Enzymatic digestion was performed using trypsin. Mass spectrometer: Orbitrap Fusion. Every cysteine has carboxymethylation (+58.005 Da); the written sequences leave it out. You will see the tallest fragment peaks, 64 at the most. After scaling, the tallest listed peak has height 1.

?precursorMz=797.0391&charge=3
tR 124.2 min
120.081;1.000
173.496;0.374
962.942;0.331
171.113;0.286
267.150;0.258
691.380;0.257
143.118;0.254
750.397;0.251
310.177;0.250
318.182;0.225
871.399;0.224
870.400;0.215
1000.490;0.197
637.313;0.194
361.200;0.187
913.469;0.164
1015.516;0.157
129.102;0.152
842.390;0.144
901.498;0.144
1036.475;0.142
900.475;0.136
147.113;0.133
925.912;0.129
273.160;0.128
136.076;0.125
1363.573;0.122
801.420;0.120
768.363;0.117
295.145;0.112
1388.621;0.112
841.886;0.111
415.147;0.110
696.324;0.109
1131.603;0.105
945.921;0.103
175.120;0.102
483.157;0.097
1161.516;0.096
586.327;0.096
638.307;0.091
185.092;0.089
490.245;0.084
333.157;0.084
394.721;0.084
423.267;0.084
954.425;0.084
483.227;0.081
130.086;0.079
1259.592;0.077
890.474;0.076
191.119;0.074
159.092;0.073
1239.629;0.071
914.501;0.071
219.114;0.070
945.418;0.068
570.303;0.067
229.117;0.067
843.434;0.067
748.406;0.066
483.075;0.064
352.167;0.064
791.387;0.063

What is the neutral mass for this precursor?
Neutral mass = 3 × (m/z − 1.00728) = 2388.095 Da.

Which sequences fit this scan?
VAFFGQGFFEDEDGKEYIYK [firm, 99%]

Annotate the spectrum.
m/z 120.08: imm. F
m/z 129.10: y_1-H2O
m/z 130.09: y_1-NH3
m/z 136.08: imm. Y
m/z 143.12: a_2
m/z 147.11: y_1
m/z 171.11: b_2
m/z 191.12: AF-CO internal
m/z 219.11: AF internal
m/z 267.15: FF-CO internal
m/z 295.15: FF internal
m/z 310.18: y_2
m/z 318.18: b_3
m/z 333.16: FGQ internal
m/z 352.17: FFG internal
m/z 423.27: y_3
m/z 586.33: y_4
m/z 768.36: y_12++
m/z 841.89: y_13++
m/z 842.39: y_13++ isotope
m/z 870.40: y_14++
m/z 900.48: y_7
m/z 925.91: y_15-NH3++
m/z 954.43: y_16-NH3++
m/z 962.94: y_16++
m/z 1015.52: y_8
m/z 1036.48: y_17++
m/z 1259.59: y_10
m/z 1388.62: y_11
Another precursor seems to contribute: ETSDCSYLFEWR/2 at m/z 797.33, with y_1 175.12, y_2 361.20, y_3 490.25, y_4 637.31, y_5 750.40, y_7 1000.49, y_8 1161.52, y_10 1363.57